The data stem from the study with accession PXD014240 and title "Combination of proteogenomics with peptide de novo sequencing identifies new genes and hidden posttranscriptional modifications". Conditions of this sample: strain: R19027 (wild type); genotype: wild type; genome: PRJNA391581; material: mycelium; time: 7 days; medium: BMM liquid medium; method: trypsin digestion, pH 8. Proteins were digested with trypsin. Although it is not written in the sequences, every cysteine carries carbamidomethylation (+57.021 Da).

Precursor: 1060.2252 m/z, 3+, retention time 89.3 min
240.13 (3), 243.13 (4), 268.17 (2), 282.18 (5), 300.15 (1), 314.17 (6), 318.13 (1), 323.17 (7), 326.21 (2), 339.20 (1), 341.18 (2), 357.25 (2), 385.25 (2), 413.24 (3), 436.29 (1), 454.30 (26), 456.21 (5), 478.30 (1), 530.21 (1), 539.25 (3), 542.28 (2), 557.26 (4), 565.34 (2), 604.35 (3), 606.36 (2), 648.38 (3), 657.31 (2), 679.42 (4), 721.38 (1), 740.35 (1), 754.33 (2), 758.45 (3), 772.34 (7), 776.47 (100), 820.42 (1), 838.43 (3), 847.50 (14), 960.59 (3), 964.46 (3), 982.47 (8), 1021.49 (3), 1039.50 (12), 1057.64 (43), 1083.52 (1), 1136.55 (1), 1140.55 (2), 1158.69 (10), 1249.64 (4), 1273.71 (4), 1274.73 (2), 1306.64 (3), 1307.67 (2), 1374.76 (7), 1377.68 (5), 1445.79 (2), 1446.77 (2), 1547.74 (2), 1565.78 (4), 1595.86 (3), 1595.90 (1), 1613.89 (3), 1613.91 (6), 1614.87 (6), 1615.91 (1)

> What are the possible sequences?
LEAVEDDPLGPLGASTPAATDTPLAPPQPPLK (99%)

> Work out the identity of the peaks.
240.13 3 internal PAA
243.13 4 b2
268.17 2 internal PLG
282.18 5 internal PLA
300.15 1 internal EAV
314.17 6 b3
318.13 1 internal TDT
323.17 7 internal PPQ
326.21 2 none
339.20 1 internal PLGA
341.18 2 internal TPAA
357.25 2 y3
385.25 2 a4
413.24 3 b4
436.29 1 y4-H2O
454.30 26 y4
456.21 5 internal PAATD
478.30 1 internal PLGPL
530.21 1 none
539.25 3 none
542.28 2 b5
557.26 4 internal PAATDT
565.34 2 y5-NH3
604.35 3 none
606.36 2 none
648.38 3 none
657.31 2 b6
679.42 4 y6
721.38 1 none
740.35 1 none
754.33 2 b7-H2O
758.45 3 none
772.34 7 b7
776.47 100 y7
820.42 1 none
838.43 3 none
847.50 14 y8
960.59 3 y9
964.46 3 b9-H2O
982.47 8 b9
1021.49 3 b10-H2O
1039.50 12 b10
1057.64 43 y10
1083.52 1 none
1136.55 1 b11
1140.55 2 none
1158.69 10 y11
1249.64 4 b12
1273.71 4 y12
1274.73 2 none
1306.64 3 b13
1307.67 2 none
1374.76 7 y13
1377.68 5 b14
1445.79 2 y14
1446.77 2 none
1547.74 2 none
1565.78 4 b16
1595.86 3 y16-H2O
1595.90 1 none
1613.89 3 y16
1613.91 6 none
1614.87 6 none
1615.91 1 none